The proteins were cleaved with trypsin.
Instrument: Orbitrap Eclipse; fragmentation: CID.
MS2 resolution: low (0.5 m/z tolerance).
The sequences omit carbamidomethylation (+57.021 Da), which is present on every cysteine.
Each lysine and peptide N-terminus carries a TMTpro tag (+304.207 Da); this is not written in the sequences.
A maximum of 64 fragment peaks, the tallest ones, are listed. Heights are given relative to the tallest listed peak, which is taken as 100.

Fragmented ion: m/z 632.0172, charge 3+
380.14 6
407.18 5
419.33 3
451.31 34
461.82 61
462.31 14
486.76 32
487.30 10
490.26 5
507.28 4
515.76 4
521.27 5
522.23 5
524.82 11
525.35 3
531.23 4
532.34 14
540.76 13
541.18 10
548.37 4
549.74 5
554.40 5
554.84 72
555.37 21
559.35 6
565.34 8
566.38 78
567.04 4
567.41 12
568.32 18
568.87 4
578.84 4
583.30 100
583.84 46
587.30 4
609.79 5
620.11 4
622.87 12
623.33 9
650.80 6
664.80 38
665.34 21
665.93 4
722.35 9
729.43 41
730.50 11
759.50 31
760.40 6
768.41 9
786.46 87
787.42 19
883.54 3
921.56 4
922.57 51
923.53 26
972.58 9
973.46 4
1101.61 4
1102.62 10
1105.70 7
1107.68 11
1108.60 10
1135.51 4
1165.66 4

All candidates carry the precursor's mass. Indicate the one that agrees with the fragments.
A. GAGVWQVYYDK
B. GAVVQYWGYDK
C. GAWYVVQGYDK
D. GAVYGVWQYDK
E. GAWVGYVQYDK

B, peptide GAVVQYWGYDK. Match counts for b and y ions: 5 for A, 13 for B, 7 for C, 6 for D and 4 for E.

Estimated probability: 0.99
Fragment matches:
* 451.31 = y1
* 461.82 = b6++
* 486.76 = y5++
* 532.34 = b3
* 548.37 = y2-H2O
* 554.84 = b7++
* 559.35 = y6-H2O++
* 566.38 = y2
* 568.32 = y6++
* 583.30 = b8++
* 623.33 = y7-H2O++
* 664.80 = b9++
* 722.35 = b10++
* 729.43 = y3
* 730.50 = y3 M+1
* 759.50 = b5
* 760.40 = b5 M+1
* 768.41 = y4-H2O
* 786.46 = y4
* 787.42 = y4 M+1
* 922.57 = b6
* 923.53 = b6 M+1
* 972.58 = y5
* 973.46 = y5 M+1
* 1135.51 = y6
* 1165.66 = b8